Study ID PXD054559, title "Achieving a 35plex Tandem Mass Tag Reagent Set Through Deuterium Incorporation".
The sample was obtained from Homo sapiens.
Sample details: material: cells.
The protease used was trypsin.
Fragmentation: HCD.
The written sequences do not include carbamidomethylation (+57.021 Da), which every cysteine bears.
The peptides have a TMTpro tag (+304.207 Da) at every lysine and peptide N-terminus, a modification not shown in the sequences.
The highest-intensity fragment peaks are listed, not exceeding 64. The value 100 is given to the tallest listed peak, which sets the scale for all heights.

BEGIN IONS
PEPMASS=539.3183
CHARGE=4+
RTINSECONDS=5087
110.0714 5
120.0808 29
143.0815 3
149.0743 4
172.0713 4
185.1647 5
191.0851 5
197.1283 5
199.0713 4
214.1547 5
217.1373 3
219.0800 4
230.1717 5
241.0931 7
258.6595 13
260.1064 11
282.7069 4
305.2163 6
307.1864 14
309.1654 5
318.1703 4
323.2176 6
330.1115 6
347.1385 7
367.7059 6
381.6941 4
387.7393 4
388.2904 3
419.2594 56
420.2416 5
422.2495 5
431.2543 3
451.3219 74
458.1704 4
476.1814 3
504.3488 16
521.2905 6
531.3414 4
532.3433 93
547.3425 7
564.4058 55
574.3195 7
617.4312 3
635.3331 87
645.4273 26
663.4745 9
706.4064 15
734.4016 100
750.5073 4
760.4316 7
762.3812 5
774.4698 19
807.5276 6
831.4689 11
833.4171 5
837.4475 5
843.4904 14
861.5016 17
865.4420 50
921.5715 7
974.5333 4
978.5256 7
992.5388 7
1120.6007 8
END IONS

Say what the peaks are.
- 451.32: y1+
- 564.41: y2+
- 282.71: y2++
- 663.47: y3+
- 750.51: y4+
- 807.53: y5+
- 921.57: y6+
- 419.26: b1+
- 532.34: b2+
- 645.43: b3+
- 774.47: b4+
- 861.50: b5+
- 992.54: b6+
- 1120.60: b7+
- 843.49: b5-H2O+
- 974.53: b6-H2O+
- 504.35: a2+
- 617.43: a3+
- 172.07: internal-NG
- 191.09: internal-SM-CO
- 219.08: internal-SM
- 260.11: internal-MQ
- 347.14: internal-SMQ
- 476.18: internal-ESMQ
- 305.22: tag ion

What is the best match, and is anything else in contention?
NLIESMQINGSVLK
Estimated confidence: firm, 99%
Alternatives: -

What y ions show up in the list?
y1, y2, y3, y4, y5 and y6.

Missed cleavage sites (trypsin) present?
Zero missed sites.

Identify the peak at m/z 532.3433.
At m/z 532.3433 the ion is b2+, which denotes the first 2 residues (NL), charge 1+.